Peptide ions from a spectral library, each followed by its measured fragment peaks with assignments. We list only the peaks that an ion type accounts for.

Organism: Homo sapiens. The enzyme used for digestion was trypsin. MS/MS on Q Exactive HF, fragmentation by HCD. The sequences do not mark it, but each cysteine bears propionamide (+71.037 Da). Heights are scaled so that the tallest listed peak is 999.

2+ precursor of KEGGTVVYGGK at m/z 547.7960
84.045	14	imm. E-H2O
84.081	999	imm. K-NH3
101.107	93	a1
129.102	801	y1-H2O
130.086	68	y1-NH3
136.075	109	imm. Y
147.112	108	y1
186.123	40	y2-H2O
204.133	115	y2
216.098	15	GGT internal
230.149	30	a2
240.133	148	b2-H2O
241.117	46	b2-NH3
243.145	14	y3-H2O
258.143	51	b2
261.154	248	y3
297.156	40	b3-H2O
315.165	57	b3
424.217	270	y4
523.285	107	y5
538.788	26	precursor-H2O++
539.282	113	precursor-NH3++
544.305	20	a6
572.300	36	b6
622.355	34	y6
643.376	19	a7
671.370	58	b7
780.421	25	y8
834.432	17	b8
837.442	215	y9
948.470	36	b10
966.485	113	y10
Certainty: 99%

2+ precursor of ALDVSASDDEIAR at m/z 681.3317
131.081	17	SA-CO internal
157.133	603	a2
158.092	17	y1-NH3
159.077	46	SA internal
169.097	32	VS-H2O internal
175.119	128	y1
185.128	411	b2
187.108	338	VS internal
201.123	17	LD-CO internal
215.102	79	DV internal
229.117	100	LD internal
245.075	15	DE internal
246.155	51	y2
284.124	45	DVS-H2O internal
300.155	901	b3
302.135	39	DVS internal
359.238	64	y3
371.228	128	a4
373.173	14	DVSA internal
399.223	36	b4
447.133	13	SDDE internal
486.254	17	b5
488.283	179	y4
603.309	191	y5
718.335	88	y6
805.366	383	y7
876.404	395	y8
945.421	52	y9-H2O
963.435	999	y9
1062.505	191	y10
1159.510	27	y11-H2O
1177.530	258	y11
Certainty: 99%

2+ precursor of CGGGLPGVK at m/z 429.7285
70.066	250	imm. P
72.081	999	imm. V
84.081	212	imm. K-NH3
86.097	960	imm. L/I
129.102	296	y1-H2O
130.086	196	y1-NH3
147.058	534	a1
147.112	320	y1
204.079	106	a2
232.074	64	b2
246.179	64	y2
254.148	171	PGV internal
303.202	51	y3
400.253	831	y4
627.379	55	y7
Certainty: 99%

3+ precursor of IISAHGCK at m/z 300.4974
84.081	75	imm. K-NH3
86.097	999	imm. L/I
110.071	95	imm. H
129.102	49	y1-H2O
130.086	21	y1-NH3
131.081	60	SA-CO internal
147.112	35	y1
159.076	21	SA internal
173.128	32	IS-CO internal
183.112	23	IS-H2O internal
195.087	14	HG internal
199.180	53	a2
201.122	16	IS internal
209.103	16	AH internal
258.122	152	y4++
278.123	16	SAH-H2O internal
293.641	41	y5++
296.135	18	SAH internal
321.158	25	y2
337.157	76	y6++
378.179	69	y3
393.699	18	y7++
515.238	29	y4
586.275	14	y5
673.305	28	y6
Certainty: 99%